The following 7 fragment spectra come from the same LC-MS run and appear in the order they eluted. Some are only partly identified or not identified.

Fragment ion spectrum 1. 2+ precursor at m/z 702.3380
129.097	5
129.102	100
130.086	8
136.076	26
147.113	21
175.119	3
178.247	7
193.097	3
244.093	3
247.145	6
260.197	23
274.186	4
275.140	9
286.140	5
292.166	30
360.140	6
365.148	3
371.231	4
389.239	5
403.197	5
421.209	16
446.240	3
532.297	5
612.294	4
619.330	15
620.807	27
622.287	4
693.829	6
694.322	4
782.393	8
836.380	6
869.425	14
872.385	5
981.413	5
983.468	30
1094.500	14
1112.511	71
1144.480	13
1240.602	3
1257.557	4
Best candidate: YKENSYSE(me)EIK - good, 90%
Elemental formula: C62H94N14O23
Intensity explained: 90%
Peak labels: 129.102 = y1-H2O, 130.086 = y1-NH3, 136.076 = imm Y, 147.113 = y1, 244.093 = int(EN), 260.197 = y2, 275.140 = b2-NH3, 292.166 = b2, 360.140 = int(SE(me)E), 365.148 = int(NSY), 371.231 = y3-H2O, 389.239 = y3, 403.197 = b3-H2O, 421.209 = b3, 532.297 = y4, 612.294 = y10-NH3(2+), 619.330 = y5, 620.807 = y10(2+), 622.287 = b5, 693.829 = parent-NH3(2+), 782.393 = y6, 869.425 = y7, 872.385 = b7, 983.468 = y8, 1094.500 = y9-H2O, 1112.511 = y9, 1144.480 = b9, 1240.602 = y10, 1257.557 = b10

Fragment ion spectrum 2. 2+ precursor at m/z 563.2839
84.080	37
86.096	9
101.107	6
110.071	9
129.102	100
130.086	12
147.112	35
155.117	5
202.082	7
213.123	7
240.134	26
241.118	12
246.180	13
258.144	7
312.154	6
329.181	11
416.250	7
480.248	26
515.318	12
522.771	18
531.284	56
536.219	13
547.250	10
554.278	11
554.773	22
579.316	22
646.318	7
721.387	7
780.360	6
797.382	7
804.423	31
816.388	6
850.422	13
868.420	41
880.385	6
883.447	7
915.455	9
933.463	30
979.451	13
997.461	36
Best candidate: KEAW(diox)VSM(ox)VK - good, 90%
Elemental formula: C49H80N12O16S
Intensity explained: 87%
Peak labels: 84.080 = imm K-NH3, 101.107 = a1, 129.102 = y1-H2O, 130.086 = y1-NH3, 147.112 = y1, 240.134 = b2-H2O, 241.118 = b2-NH3, 246.180 = y2, 258.144 = b2, 312.154 = b3-NH3, 329.181 = b3, 416.250 = y4-CH4SO, 480.248 = y4, 515.318 = y5-CH4SO, 531.284 = parent-CH4SO(2+), 547.250 = b4, 554.278 = parent-H2O(2+), 554.773 = parent-NH3(2+), 579.316 = y5, 646.318 = b5, 780.360 = y6-NH3, 797.382 = y6, 804.423 = y7-CH4SO, 816.388 = b7-CH4SO, 868.420 = y7, 880.385 = b7, 915.455 = b8-CH4SO, 933.463 = y8-CH4SO, 979.451 = b8, 997.461 = y8

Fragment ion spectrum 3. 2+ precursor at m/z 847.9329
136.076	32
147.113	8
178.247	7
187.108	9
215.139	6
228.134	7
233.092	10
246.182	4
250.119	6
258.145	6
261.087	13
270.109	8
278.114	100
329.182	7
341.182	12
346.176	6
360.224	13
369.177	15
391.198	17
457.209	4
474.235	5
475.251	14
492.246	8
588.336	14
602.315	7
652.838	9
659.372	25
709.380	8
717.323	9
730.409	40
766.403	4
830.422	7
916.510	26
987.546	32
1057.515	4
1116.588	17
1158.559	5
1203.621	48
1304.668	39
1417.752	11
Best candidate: YNLTSEAK(cm)AALDNVK - fair, 75% / something unlisted - speculative, 25%
Peak labels: 136.076 = imm Y, 147.113 = y1, 215.139 = int(LT), 228.134 = int(NL), 246.182 = y2, 250.119 = a2, 258.145 = int(AK(cm)), 261.087 = b2-NH3, 278.114 = b2, 329.182 = int(NLT), 360.224 = y3, 391.198 = b3, 474.235 = b4-H2O, 475.251 = y4, 492.246 = b4, 588.336 = y5, 602.315 = y11(2+), 652.838 = y12(2+), 659.372 = y6, 709.380 = y13(2+), 730.409 = y7, 766.403 = y14(2+), 916.510 = y8, 987.546 = y9, 1116.588 = y10, 1203.621 = y11, 1304.668 = y12, 1417.752 = y13

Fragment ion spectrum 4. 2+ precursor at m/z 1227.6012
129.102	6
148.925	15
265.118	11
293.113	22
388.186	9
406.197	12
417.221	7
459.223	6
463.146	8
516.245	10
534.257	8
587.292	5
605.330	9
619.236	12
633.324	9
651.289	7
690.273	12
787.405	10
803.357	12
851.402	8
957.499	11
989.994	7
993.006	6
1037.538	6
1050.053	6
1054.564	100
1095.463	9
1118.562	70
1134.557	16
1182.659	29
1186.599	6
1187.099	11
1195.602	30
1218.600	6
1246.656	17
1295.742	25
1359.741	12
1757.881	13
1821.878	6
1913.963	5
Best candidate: EYLAGVEW(diox)DIKPGITVSM(ox)GGQR - tentative, 40% / something unlisted - tentative, 60%
Peak labels: 265.118 = a2, 293.113 = b2, 388.186 = b3-H2O, 406.197 = b3, 417.221 = y4, 459.223 = b4-H2O, 463.146 = int(EW(diox)D), 516.245 = b5-H2O, 534.257 = b5, 587.292 = y6-CH4SO, 605.330 = a6, 633.324 = b6, 651.289 = y6, 787.405 = y8-CH4SO, 851.402 = y8, 1054.564 = y11-CH4SO, 1095.463 = b9, 1118.562 = y11, 1182.659 = y12-CH4SO, 1195.602 = parent-CH4SO(2+), 1218.600 = parent-H2O(2+), 1246.656 = y12, 1295.742 = y13-CH4SO, 1359.741 = y13, 1757.881 = y16-CH4SO, 1821.878 = y16, 1913.963 = y18-CH4SO

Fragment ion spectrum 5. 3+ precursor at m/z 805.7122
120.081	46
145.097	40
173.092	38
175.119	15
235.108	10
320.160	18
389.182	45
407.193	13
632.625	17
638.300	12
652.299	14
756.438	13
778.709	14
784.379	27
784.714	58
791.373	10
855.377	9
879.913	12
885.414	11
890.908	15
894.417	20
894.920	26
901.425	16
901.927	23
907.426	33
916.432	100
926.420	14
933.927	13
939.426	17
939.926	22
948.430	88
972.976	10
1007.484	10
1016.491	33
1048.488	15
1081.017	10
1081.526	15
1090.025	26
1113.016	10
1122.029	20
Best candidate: TAFSIPVGISYEYENVM(ox)LTAR and a calcium ion in place of two protons (+37.947 Da), position not fixed by the fragments - tentative, 40% / something unlisted - tentative, 60%
Peak labels: 120.081 = imm F, 145.097 = a2, 173.092 = b2, 175.119 = y1, 235.108 = int(FS), 320.160 = b3, 389.182 = b4-H2O, 407.193 = b4, 756.438 = y7-CH4SO, 784.379 = parent-CH4SO(3+), 784.714 = parent-CH4SO(3+) iso1, 916.432 = y16-CH4SO(2+), 939.426 = y16-H2O(2+), 939.926 = y16-H2O(2+) iso1, 948.430 = y16(2+), 1016.491 = y18-CH4SO(2+), 1048.488 = y18(2+), 1090.025 = y19-CH4SO(2+), 1113.016 = y19-H2O(2+), 1122.029 = y19(2+)

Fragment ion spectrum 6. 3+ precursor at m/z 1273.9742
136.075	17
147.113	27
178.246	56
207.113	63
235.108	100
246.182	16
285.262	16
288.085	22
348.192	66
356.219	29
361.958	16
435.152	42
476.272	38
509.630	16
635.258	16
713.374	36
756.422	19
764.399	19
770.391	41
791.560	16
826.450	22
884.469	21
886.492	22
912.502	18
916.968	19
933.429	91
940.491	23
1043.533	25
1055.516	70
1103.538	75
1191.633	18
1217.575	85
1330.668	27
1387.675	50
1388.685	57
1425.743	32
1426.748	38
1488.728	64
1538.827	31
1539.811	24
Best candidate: AYIIGHDGLDKLEILFN(deam)GDFVTGINGINNNDTEVK - good, 90%
Elemental formula: C170H263N43O57
Intensity explained: 81%
Peak labels: 136.075 = imm Y, 147.113 = y1, 207.113 = a2, 235.108 = b2, 246.182 = y2, 288.085 = int(N(deam)GD), 348.192 = b3, 356.219 = int(LEI), 435.152 = int(FN(deam)GD), 476.272 = y4, 713.374 = b13(2+), 770.391 = b7, 826.450 = b15(2+), 912.502 = a9, 933.429 = y8, 940.491 = b9, 1043.533 = b19(2+), 1055.516 = b10, 1103.538 = y10, 1217.575 = y11, 1330.668 = y12, 1387.675 = y13, 1388.685 = y13 iso1, 1425.743 = b13, 1426.748 = b13 iso1, 1488.728 = y14, 1538.827 = b14

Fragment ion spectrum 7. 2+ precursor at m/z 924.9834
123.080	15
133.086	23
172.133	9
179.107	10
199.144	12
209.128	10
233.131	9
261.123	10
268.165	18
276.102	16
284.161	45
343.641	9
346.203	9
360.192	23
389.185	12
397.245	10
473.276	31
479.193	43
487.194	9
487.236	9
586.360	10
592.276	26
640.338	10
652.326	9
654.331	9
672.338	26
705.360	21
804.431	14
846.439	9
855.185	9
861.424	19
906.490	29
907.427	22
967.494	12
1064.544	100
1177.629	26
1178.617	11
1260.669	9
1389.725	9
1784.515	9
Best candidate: (ac)-ALGIQM(ox)IPYVLIC(cam)DGK - good, 90%
Elemental formula: C83H137N19O24S2
Intensity explained: 66%
Peak labels: 199.144 = a2, 209.128 = b2-H2O, 233.131 = int(PY-CO), 261.123 = int(PY), 276.102 = int(QM(ox)), 284.161 = b3, 360.192 = int(PYV), 389.185 = int(IQM(ox)), 397.245 = b4, 473.276 = int(IPYV), 479.193 = y4, 586.360 = int(PYVLI), 592.276 = y5, 654.331 = b6-H2O, 672.338 = b6, 705.360 = y6, 804.431 = y7, 967.494 = y8, 1064.544 = y9, 1177.629 = y10, 1260.669 = y11-CH4SO

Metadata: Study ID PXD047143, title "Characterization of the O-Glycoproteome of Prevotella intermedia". The sample originates from Prevotella intermedia ATCC 25611 = DSM 20706. Recorded for this sample: strain: ATCC 25611. Protein digestion was performed with trypsin. The instrument in this experiment was Orbitrap Fusion Lumos.